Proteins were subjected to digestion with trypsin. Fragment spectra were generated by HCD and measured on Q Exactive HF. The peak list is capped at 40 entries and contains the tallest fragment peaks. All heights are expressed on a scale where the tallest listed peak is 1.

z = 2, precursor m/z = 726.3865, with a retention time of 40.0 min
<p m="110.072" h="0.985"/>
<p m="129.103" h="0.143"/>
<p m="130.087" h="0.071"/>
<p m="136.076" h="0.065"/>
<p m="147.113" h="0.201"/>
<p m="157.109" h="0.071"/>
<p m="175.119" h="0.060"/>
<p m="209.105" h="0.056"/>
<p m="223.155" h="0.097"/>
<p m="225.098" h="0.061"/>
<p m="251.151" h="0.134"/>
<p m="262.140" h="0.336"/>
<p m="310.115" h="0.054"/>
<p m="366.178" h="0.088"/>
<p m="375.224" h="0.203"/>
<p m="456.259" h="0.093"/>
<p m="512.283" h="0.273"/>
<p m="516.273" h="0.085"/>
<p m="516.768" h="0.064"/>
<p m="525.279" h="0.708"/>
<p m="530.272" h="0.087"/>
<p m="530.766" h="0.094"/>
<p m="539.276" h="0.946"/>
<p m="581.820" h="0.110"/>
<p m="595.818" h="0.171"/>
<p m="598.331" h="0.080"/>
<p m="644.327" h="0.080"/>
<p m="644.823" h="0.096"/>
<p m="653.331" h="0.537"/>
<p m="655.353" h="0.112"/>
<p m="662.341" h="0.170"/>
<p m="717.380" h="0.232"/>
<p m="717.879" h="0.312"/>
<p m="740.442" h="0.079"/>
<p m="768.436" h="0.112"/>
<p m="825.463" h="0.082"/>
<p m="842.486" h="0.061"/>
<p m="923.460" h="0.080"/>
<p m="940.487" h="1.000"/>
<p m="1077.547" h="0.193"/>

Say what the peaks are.
940.487 b10+ | 110.072 Imm-H | 539.276 b11++ | 653.331 b13++ | 262.140 y2+ | 717.879 precursor-H2O++ iso1 | 512.283 y4+ | 717.380 precursor-H2O++ | 375.224 y3+ | 147.113 y1+ | 1077.547 b11+ | 595.818 b12++ | 129.103 y1-H2O+ | 251.151 internal-HI | 655.353 b7+ | 768.436 b8+ | 223.155 internal-HI-CO | 644.823 b13-NH3++ | 530.766 b11-NH3++ | 456.259 b4+ | 366.178 internal-DHI | 530.272 b11-H2O++ | 825.463 b9+ | 598.331 b6+ | 923.460 b10-NH3+ | 644.327 b13-H2O++ | 740.442 a8+ | 130.087 y1-NH3+ | 310.115 internal-GDH

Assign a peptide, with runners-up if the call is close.
RVAEAAGLGDHIDK (99%)

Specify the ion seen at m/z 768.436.
The ion at m/z 768.436 is b8+, corresponding to the first 8 residues (RVAEAAGL), charge 1+.

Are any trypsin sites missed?
1 (after R1).

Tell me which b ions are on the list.
b4, b6, b7, b8, b9, b10, b11, b12 and b13.

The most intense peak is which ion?
The peak at m/z 940.487 belongs to b10+, i.e. the first 10 residues (RVAEAAGLGD), charge 1+.